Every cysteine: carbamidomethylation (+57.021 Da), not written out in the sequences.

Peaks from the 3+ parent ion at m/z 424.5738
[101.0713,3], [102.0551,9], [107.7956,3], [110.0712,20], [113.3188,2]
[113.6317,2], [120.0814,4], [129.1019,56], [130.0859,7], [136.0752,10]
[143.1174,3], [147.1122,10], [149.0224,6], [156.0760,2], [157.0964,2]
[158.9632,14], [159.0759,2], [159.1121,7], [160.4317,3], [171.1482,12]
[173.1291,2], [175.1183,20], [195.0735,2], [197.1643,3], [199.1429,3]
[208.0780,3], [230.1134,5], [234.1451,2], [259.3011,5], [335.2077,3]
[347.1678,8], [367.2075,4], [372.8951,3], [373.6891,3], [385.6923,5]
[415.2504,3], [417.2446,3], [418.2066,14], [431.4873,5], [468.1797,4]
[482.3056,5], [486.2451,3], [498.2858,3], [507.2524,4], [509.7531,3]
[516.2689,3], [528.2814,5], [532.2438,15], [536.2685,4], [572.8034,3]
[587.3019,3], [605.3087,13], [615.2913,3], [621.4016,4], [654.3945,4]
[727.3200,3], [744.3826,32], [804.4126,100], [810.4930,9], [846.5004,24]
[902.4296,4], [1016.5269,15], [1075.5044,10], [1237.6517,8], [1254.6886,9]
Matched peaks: y_1+ +R = 175.12; y_3+ +GD = 347.17; y_4+ +A = 418.21; y_5+ +N = 532.24; y_8+ +ELQ = 902.43; y_9-NH3++ = 507.25; b_4-NH3+ = 482.31; immonium Q = 101.07; immonium E = 102.06
Leading candidate: KIKELQNAGDR
Estimated probability: 90%
Chemical formula: C53H94N18O18
Theoretical neutral mass: 1270.6993 Da
Error: +0.2 ppm
Intensity explained: 14%
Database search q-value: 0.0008
Protein: Plectin (PLEC, Q15149)
Taxon: Homo sapiens

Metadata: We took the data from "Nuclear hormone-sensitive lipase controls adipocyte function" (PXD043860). The sample under study is from Homo sapiens. Digestion of the proteins employed trypsin. Instrument used: Q Exactive. Where isotope peaks gave a fragment's charge, it was converted to its singly charged m/z.